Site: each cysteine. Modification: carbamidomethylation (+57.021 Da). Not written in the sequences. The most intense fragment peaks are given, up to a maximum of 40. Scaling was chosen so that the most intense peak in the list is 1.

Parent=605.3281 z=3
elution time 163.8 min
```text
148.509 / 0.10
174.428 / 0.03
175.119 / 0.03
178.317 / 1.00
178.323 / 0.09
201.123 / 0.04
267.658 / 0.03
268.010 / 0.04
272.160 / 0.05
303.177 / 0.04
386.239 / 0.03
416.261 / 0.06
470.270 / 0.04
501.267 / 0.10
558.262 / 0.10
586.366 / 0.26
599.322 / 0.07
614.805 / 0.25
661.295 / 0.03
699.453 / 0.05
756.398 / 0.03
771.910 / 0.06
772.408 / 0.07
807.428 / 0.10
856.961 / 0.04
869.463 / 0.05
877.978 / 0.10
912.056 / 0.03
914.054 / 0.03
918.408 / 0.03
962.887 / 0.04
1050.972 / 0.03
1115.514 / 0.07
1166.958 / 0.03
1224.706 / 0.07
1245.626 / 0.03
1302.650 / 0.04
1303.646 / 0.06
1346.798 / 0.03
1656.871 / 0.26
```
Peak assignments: y1 (175.119); y2 (303.177); y3 (416.261); y5 (586.366); y6 (699.453); y13^2 (771.910); y14^2 (807.428); b2 (201.123); b3 (272.160); b10 (1115.514); c4 (386.239); c5 (501.267); c6 (661.295); c8 (918.408); c11 (1245.626); c12 (1302.650); c15 (1656.871); p-18^3 (599.322); y13^2 13C (772.408); c12 13C (1303.646)
Call: SLAPDCAWTLLGLIQR
Est. probability: 0.99
Formula: C81H132N22O23S
Calculated mass: 1812.9556 Da
Mass error: +3.8 ppm
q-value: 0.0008
Neutral mass: 1812.962 Da
Stretches of unproven order: S1-L2, A7-W8, T9-L10

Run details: Experimental condition: organism: Homo sapiens; method: Orbitrap Fusion Lumos, trypsin digest, EThcD. Digestion enzyme: trypsin. Fragmentation = EThcD.